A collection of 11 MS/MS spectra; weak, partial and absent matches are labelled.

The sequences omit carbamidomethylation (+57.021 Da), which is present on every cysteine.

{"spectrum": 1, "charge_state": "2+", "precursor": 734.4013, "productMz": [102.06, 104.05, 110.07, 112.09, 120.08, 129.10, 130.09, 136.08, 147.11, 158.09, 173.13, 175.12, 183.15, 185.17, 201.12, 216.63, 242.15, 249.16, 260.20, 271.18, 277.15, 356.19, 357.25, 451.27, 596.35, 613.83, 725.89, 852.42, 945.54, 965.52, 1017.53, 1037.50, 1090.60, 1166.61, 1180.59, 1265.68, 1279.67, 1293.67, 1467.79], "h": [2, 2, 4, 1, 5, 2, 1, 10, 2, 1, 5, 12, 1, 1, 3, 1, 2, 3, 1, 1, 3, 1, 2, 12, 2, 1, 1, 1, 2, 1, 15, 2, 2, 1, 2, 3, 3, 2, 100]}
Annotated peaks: y1 +R (175.12), y3 +YL (451.27), y10 2+ (613.83), b2 +LQ (242.15), b3 +N (356.19), b9 (1017.53), b10 +Y (1180.59), b11 +L (1293.67), y1-NH3 (158.09), y2-NH3 (271.18), a11 (1265.68), precursor-NH3 2+ (725.89), precursor (1467.79), Imm-R-NH3 (112.09), Imm-Y (136.08)
Putative IDs:
#1 LQNVQIALDYLR and a sodium ion in place of a proton (+21.982 Da), position not fixed by the fragments: 30%

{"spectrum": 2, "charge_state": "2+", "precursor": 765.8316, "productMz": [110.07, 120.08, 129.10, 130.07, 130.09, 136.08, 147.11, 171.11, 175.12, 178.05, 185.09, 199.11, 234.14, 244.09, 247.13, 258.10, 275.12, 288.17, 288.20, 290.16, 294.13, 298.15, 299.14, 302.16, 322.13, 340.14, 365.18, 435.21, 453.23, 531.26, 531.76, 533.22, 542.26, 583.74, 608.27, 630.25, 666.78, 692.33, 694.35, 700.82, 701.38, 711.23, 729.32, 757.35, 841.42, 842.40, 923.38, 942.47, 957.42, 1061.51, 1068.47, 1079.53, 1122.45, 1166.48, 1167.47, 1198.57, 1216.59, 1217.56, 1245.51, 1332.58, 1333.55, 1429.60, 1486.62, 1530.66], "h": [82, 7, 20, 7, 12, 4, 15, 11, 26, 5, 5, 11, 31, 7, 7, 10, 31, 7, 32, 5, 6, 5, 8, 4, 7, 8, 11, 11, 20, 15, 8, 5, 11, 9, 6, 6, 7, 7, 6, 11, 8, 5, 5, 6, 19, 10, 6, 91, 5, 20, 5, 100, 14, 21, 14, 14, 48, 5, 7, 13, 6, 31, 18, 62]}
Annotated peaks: y1 +K (147.11), y2 +S (234.14), y3 +M (365.18), y6 +AGD[Cation:Na] (630.25), y7 +V (729.32), y8 +I (842.40), y11 +CQD (1245.51), y12 2+ +S (666.78), y13 +P (1429.60), b2 +TP (199.11), b11 (1166.48), y1-H2O (129.10), y1-NH3 (130.09), y10-NH3 (1068.47), a2 (171.11), precursor (1530.66)
Putative IDs:
#1 TPSCQDIVAGDMSK with a sodium ion in place of a proton (+21.982 Da); the site is not settled: 90%

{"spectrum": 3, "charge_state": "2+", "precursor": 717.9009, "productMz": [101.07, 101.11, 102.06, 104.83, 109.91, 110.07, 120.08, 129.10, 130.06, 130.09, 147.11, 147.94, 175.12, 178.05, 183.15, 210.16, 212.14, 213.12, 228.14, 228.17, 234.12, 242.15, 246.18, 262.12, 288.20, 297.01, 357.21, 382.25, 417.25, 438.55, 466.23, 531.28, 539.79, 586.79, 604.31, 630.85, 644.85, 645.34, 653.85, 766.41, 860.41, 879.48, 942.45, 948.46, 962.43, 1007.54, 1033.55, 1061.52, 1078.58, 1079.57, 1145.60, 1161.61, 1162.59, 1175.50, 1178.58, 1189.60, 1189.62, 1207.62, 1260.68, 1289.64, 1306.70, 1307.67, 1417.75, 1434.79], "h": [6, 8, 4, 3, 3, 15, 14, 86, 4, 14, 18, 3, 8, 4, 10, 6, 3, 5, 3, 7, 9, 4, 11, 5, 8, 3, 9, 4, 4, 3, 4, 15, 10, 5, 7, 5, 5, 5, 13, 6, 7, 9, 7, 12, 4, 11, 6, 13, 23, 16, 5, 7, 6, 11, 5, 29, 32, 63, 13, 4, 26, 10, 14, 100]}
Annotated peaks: y1 +K (147.11), y2 +V (246.18), y6 (766.41), y7 +L (879.48), y8 +Q (1007.54), y9 +A (1078.58), y9 2+ (539.79), y10 +E (1207.62), y10 2+ (604.31), y11 +V (1306.70), y11 2+ (653.85), b2 +KV (228.17), b3 +E (357.21), b8 (948.46), b9 2+ +L (531.28), b10 +Q (1189.62), b11 2+ +V (644.85), y1-H2O (129.10), y1-NH3 (130.09), y11-NH3 2+ (645.34), b2-H2O (210.16), b8-NH3 2+ (466.23), b10-NH3 2+ (586.79), a1 (101.11), a10 (1161.61), precursor (1434.79), internal QV (228.14), internal QL (242.15), Imm-Q (101.07), Imm-E (102.06)
Putative IDs:
#1 KVEAQLQELQVK + a sodium ion in place of a proton (+21.982 Da) (site open): 90%

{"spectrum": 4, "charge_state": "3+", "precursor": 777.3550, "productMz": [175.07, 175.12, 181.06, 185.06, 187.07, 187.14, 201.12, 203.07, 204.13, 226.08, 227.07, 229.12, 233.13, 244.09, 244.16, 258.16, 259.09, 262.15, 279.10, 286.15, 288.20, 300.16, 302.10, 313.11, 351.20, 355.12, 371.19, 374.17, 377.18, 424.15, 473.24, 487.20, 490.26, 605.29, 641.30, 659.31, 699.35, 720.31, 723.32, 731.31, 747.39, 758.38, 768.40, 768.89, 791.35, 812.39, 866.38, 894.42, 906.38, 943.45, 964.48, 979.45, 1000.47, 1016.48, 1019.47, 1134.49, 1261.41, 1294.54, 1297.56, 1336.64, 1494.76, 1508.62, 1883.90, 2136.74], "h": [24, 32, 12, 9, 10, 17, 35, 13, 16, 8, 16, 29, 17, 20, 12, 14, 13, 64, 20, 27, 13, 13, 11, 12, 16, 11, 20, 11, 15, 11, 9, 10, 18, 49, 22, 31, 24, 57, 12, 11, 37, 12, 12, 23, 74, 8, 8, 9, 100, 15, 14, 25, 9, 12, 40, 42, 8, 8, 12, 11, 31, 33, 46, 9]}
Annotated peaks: y2 +GK (204.13), y3 +F (351.20), y6 +DQE (723.32), y8 +LQ (964.48), y11 +DKE (1336.64), y13 2+ +SL (768.89), y14 2+ +S (812.39), y16 +PY (1883.90), b2 +DS (203.07), b2-H2O (185.06), b3-H2O (313.11), a2 (175.07)
Putative IDs:
#1 DSQDPYSSLDKELQDQEFGK picked at isotope +1: 90%
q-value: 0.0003 | Order not shown by the fragments: D1-S2, Q3-D4, P5-Y6, S8-L9, D10-E12, L13-Q14, D15-E17, G19-K20

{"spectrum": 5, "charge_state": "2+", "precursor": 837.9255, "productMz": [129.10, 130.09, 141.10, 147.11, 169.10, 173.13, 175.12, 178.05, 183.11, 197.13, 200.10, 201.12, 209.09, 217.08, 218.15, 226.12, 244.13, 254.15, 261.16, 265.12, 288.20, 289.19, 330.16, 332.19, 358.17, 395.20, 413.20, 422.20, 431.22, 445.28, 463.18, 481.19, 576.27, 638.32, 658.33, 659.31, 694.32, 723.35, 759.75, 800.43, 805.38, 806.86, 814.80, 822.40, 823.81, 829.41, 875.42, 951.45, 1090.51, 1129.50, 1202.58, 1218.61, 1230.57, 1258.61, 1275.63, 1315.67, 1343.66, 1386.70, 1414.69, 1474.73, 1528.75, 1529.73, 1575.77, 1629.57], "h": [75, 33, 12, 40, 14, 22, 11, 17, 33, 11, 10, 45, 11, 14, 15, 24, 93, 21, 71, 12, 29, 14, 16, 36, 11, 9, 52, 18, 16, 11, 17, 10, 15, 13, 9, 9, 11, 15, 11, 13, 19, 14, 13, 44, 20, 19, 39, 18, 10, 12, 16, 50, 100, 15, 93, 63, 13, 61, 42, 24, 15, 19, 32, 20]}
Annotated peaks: y1 +K (147.11), y2 +N (261.16), y3 +A (332.19), y4 +I (445.28), y8 (800.43), y9 +E[Cation:Na] (951.45), y12 +PGL (1218.61), y13 +G (1275.63), y13 2+ (638.32), y15 +AQ (1474.73), y16 +T (1575.77), b2 +VT (201.12), b9 (875.42), b13 (1230.57), b14 +I (1343.66), b15 +A (1414.69), y1-H2O (129.10), y1-NH3 (130.09), y2-NH3 (244.13), y13-NH3 (1258.61), b2-H2O (183.11), b3-H2O (254.15), a2 (173.13), a13 (1202.58), a14 (1315.67), a15 (1386.70), precursor-NH3 2+ (829.41), internal AQ (200.10), internal TAQG (358.17)
Putative IDs:
#1 VTAQGPGLEPSGNIANK plus a sodium ion in place of a proton (+21.982 Da), site not determined: 90%

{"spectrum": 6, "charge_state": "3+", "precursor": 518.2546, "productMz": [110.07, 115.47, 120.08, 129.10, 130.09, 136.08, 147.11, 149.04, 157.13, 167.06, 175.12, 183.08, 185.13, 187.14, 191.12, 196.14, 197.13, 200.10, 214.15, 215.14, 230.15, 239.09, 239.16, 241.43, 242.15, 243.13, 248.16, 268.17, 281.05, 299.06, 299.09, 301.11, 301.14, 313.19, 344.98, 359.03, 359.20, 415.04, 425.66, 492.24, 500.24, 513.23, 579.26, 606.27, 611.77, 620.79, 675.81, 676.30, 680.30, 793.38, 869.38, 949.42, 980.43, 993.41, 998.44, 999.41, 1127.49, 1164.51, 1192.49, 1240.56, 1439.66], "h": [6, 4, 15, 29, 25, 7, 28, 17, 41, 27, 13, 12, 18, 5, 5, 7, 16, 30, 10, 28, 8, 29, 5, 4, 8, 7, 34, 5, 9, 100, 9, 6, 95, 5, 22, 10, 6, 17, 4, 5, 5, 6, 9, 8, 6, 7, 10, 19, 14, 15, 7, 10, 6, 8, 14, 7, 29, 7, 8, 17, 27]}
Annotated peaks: y1 +K (147.11), y2 +T (248.16), y4 +NE[Cation:Na] (513.23), y8 (998.44), y9 +E (1127.49), y10 +L (1240.56), y10 2+ (620.79), y12 +AQ (1439.66), b2 +IA (185.13), b3 +Q (313.19), y1-H2O (129.10), y1-NH3 (130.09), y2-H2O (230.15), y8-H2O (980.43), y11-H2O 2+ (675.81), y11-NH3 2+ (676.30), a2 (157.13)
Putative IDs:
#1 IAQLEEQLDNETK and a sodium ion in place of a proton (+21.982 Da), position not fixed by the fragments: 90%

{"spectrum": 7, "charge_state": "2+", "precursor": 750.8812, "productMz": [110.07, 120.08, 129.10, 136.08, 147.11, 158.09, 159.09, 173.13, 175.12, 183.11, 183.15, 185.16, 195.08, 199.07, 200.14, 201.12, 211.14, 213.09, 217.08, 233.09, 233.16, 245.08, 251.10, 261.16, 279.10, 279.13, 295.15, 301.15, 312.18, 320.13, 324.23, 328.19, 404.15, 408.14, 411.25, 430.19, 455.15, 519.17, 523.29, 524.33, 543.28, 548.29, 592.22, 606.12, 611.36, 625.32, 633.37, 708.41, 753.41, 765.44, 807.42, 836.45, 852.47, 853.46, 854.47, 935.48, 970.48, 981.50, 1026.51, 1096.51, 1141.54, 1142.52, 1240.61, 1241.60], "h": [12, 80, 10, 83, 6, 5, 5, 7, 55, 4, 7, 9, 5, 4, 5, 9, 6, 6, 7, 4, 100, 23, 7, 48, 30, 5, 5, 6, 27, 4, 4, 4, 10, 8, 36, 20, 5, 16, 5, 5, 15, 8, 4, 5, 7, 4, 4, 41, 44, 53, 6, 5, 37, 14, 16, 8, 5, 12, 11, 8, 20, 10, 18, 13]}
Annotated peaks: y1 +K (147.11), y3 +N[Ammonia-loss]G (301.15), y4 +E (430.19), y5 +I (543.28), y7 +PL (753.41), y8 +T (854.47), y10 +GD (1026.51), y11 +D (1141.54), y12 +V (1240.61), b2 +FI (261.16), y1-H2O (129.10), y8-H2O (836.45), a2 (233.16), internal PLI (324.23), internal IVD (328.19), Imm-F (120.08)
Putative IDs:
#1 FIVDGDTPLIEN[Ammonia-loss]GK: 75%

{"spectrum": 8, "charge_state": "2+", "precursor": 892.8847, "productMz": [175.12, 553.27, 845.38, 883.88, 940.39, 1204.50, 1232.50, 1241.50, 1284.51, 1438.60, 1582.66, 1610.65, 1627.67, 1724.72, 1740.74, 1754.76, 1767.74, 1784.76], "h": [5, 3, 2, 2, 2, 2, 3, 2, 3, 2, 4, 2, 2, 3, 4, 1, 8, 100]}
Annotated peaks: y1 +R (175.12), y4 +YSQ (553.27), y6 +YE (845.38), y11 (1438.60), b8 (940.39), b10 +YE (1232.50), b13 +YSQ (1610.65), y10-NH3 (1284.51), a10 (1204.50), a13 (1582.66), precursor-H2O 2+ (883.88), precursor (1784.76)
Putative IDs:
#1 FAQHGTFEYEYSQR + a sodium ion in place of a proton (+21.982 Da) (site open): 40%

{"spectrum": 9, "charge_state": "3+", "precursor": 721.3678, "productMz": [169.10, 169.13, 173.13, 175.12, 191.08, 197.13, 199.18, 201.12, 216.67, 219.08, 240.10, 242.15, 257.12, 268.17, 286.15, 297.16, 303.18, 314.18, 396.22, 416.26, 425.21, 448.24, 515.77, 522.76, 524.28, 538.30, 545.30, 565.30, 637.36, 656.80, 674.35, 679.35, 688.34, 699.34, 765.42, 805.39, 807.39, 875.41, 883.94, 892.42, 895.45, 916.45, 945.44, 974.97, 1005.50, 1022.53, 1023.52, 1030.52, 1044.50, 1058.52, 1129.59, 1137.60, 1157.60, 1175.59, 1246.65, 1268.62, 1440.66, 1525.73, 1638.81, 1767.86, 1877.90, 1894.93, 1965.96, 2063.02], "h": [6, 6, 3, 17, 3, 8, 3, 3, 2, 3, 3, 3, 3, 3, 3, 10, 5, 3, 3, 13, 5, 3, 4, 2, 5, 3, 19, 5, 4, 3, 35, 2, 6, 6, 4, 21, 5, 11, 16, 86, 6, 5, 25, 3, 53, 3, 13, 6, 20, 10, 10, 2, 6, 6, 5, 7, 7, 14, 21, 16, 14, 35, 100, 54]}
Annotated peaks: y1 +R (175.12), y2 +Q (303.18), y3 +L (416.26), y4 +E (545.30), y5 +E (674.35), y6 +M (805.39), y7 +S (892.42), y8 +L (1005.50), y11 +AGI (1246.65), y12 2+ +E[Cation:Na] (699.34), y13 +Q (1525.73), y14 +L (1638.81), y15 2+ +Q (883.94), y16 +Q (1894.93), y17 +A (1965.96), y18 +P (2063.02), y18 3+ (688.34), b2 +VP (197.13), b3 +A (268.17), b4 +Q (396.22), b5 +Q (524.28), b6 +L (637.36), b7 +Q (765.42), b8 +E[Cation:Na] (916.45), b10 +AG (1044.50), b11 +I (1157.60), y2-NH3 (286.15), y16-NH3 (1877.90), y17-NH3 2+ (974.97), a2 (169.13), a11 (1129.59), internal PA (169.10), internal LS-CO (173.13), internal SM-CO (191.08), internal LS (201.12), internal SM (219.08), internal QL (242.15), internal QQ (257.12), internal PAQ (297.16), internal PAQQ (425.21), internal PAQQL (538.30)
Putative IDs:
#1 VPAQQLQEAGILSMEELQR + a sodium ion in place of a proton (+21.982 Da) (site open): 90%

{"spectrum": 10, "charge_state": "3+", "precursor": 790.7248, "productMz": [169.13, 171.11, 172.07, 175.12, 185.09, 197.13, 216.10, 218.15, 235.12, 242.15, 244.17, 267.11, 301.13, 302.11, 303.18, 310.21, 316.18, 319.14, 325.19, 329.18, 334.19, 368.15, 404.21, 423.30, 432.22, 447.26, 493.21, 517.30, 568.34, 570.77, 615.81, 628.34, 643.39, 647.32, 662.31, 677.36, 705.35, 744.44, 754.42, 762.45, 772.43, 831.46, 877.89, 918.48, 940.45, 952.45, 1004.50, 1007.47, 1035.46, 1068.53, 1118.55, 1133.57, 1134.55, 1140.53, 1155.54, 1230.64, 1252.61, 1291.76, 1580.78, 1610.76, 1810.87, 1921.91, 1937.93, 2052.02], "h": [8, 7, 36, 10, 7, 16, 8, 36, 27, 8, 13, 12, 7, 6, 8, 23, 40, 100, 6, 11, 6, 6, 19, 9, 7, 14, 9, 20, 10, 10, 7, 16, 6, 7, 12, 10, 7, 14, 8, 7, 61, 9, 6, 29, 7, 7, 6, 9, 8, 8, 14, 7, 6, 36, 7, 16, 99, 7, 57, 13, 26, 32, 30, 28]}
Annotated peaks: y2 +AK (218.15), y4 +GE (404.21), y5 +L (517.30), y8 +TNV (831.46), y9 +S (918.48), y11 +SQ (1133.57), y12 +P (1230.64), y12 2+ (615.81), y15 +KD[Cation:Na]D (1610.76), y17 +SL (1810.87), y19 +IQ (2052.02), b2 +NG (172.07), b3 +F (319.14), b4 +I (432.22), b6 +QS (647.32), b10 (1140.53), b10 2+ (570.77), b16 2+ (877.89), y3-H2O (329.18), y18-NH3 (1921.91), b3-H2O (301.13), b3-NH3 (302.11), internal LG (171.11), internal PS (185.09), internal QS (216.10), internal IQ (242.15)
Putative IDs:
#1 NGFIQSLKDDPSQSTNVLGEAK plus a sodium ion in place of a proton (+21.982 Da), site not determined: 90%

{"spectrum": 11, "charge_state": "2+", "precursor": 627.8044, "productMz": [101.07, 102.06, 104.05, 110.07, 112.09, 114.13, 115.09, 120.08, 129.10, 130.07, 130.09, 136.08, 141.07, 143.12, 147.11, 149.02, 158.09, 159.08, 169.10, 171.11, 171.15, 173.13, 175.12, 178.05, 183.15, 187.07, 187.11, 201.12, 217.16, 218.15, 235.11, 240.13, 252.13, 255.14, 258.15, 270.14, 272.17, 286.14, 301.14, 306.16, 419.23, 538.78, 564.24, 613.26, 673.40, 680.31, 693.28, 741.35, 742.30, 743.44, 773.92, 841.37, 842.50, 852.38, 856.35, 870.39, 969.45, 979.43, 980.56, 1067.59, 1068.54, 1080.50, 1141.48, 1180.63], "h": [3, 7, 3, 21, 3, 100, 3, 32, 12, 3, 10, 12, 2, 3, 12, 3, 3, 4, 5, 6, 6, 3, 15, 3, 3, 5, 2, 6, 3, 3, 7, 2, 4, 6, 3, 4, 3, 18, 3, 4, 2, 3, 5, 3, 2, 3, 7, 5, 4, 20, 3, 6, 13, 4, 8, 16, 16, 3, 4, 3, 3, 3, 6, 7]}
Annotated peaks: y1 +K (147.11), y6 (741.35), y7 +E (870.39), y8 +V (969.45), y9 +V (1068.54), b2 +AD (187.07), b3 +V (286.14), y1-H2O (129.10), y1-NH3 (130.09), y7-H2O (852.38), a2 (159.08), a3 (258.15), Imm-E (102.06)
Putative IDs:
#1 ADVVESWIGEK + a sodium ion in place of a proton (+21.982 Da) (site open): 90%

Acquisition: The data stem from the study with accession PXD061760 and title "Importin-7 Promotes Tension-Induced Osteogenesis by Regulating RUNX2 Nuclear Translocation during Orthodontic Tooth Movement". The origin of the sample is Rattus norvegicus. The digestion used trypsin. MS/MS acquired on Q Exactive. Charge deconvolution was applied to those fragments whose charge was readable.